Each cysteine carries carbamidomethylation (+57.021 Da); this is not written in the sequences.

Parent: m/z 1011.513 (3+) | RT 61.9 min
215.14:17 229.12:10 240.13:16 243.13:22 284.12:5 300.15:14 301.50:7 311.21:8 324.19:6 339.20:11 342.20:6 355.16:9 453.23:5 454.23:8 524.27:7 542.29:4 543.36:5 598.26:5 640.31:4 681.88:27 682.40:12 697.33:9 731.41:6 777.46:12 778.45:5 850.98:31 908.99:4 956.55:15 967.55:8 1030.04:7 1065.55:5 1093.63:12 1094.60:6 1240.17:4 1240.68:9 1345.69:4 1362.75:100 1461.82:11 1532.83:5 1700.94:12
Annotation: a2 = 215.14; int(VE) = 229.12; int(PAA) = 240.13; b2 = 243.13; int(DPA) = 284.12; int(VEA) = 300.15; b3-H2O = 324.19; int(PAAV) = 339.20; b3 = 342.20; int(DPAA) = 355.16; b4-H2O = 453.23; b5-H2O = 524.27; b5 = 542.29; y5 = 543.36; y13 2+ = 681.88; y14 2+ = 731.41; y17 2+ = 850.98; y9 = 956.55; y20 2+ = 1030.04; y21 2+ = 1065.55; y10 = 1093.63; y13 = 1362.75; y14 = 1461.82; y15 = 1532.83; y17 = 1700.94
Likeliest peptide: ELVEAMETAGWDPAAVPTAHGEQVAAILR
Match probability: 0.90
Backbone bonds with an ion: 12 of 28 | Neutral mass: 3031.517 Da | Stretches of unproven order: E1-L2, E4-A5, M6-T8, G10-D12, P13-A14, P17-A19, G21-V24, A25-R29

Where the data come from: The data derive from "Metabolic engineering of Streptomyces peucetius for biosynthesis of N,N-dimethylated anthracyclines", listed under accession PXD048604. The sample was obtained from Streptomyces peucetius subsp. caesius. The protease here was trypsin. How were the spectra acquired? On Q Exactive HF, using HCD.